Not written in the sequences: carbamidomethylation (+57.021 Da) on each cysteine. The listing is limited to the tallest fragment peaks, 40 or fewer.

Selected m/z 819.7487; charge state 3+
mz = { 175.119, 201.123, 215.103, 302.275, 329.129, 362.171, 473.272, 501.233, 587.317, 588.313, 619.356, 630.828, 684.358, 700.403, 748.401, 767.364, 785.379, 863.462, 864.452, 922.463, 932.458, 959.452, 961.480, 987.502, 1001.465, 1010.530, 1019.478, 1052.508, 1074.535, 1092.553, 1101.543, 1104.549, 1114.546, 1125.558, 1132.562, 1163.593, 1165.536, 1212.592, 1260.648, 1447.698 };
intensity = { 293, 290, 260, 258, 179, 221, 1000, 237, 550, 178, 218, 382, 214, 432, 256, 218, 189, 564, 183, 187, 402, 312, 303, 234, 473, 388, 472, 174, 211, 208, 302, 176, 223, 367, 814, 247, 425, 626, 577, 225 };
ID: EAADRELFSLLSDFYLNPTQK
Match confidence: secure
Modified residues: none
Molecular formula: C111H169N27O36
Precursor mass error: +0.8 ppm
Bonds covered: 11 of 20
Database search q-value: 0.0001
Order not shown by the fragments: E1-L7, P18-K21
Peak labels: 201.12 internal SL, 473.27 y4, 501.23 b9-H2O(2+), 587.32 y5, 700.40 y6, 767.36 b7-H2O, 785.38 b7, 863.46 y7, 932.46 b8, 1001.47 b9-H2O, 1010.53 y8, 1019.48 b9, 1114.55 b10-H2O, 1125.56 y9, 1132.56 b10, 1212.59 y10, 1447.70 b13

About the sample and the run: The sample was taken from Ectocarpus siliculosus. Experimental condition: strain: Ec32; material: histones from isolated nuclei; extract: acid-extracted histones, SDS-PAGE gel band, protease digest. Proteolytic enzyme: trypsin. Instrument = Q Exactive HF-X; fragmentation = HCD.